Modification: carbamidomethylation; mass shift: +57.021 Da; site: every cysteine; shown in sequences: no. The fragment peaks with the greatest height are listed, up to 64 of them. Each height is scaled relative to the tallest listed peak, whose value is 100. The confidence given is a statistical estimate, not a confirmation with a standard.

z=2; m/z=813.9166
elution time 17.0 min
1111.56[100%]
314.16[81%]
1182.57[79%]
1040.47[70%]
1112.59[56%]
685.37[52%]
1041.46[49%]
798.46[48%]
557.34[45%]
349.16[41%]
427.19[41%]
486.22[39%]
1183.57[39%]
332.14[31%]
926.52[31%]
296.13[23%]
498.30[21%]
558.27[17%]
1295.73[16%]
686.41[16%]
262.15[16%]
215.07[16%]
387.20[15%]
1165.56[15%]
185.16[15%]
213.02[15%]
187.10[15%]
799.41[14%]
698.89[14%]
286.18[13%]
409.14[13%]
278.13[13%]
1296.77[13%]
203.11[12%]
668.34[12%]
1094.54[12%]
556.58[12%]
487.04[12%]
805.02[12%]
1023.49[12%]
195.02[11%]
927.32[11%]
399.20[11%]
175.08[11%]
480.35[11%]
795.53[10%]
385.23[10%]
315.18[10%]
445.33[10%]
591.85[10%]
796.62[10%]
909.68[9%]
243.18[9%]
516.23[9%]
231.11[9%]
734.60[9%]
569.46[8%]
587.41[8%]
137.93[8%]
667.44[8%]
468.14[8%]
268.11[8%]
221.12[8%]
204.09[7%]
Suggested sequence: ETTLAANQLQAHSSR (99%)
Mods: none
Theoretical neutral mass: 1625.8121 Da
Precursor error: +4.0 ppm
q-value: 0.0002
Identified fragments:
175.08,y1
203.11,a2
213.02,b2-H2O
231.11,b2
262.15,y2
314.16,b3-H2O
332.14,b3
349.16,y3
427.19,b4-H2O
445.33,b4
468.14,y4-H2O
486.22,y4
487.04,y4+i
498.30,b5-H2O
516.23,b5
557.34,y5
558.27,y5+i
587.41,b6
591.85,y11^2
667.44,y6-H2O
668.34,y6-NH3
685.37,y6
686.41,y6+i
698.89,y13^2
798.46,y7
799.41,y7+i
805.02,prec-H2O^2
926.52,y8
927.32,y8+i
1023.49,y9-NH3
1040.47,y9
1041.46,y9+i
1094.54,y10-NH3
1111.56,y10
1112.59,y10+i
1165.56,y11-NH3
1182.57,y11
1183.57,y11+i
1295.73,y12
1296.77,y12+i

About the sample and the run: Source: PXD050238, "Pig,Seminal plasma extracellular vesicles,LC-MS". The sample derives from Sus scrofa domesticus. Recorded for this sample: strain: Yorkshire; material: seminal plasma extracellular vesicles; extract: ultracentrifugation-isolated vesicles, urea lysis, FASP trypsin digest. Digestion: trypsin. Precursors were fragmented using HCD; instrument: Orbitrap Fusion. Low-resolution MS/MS; allow 0.5 m/z on fragment masses.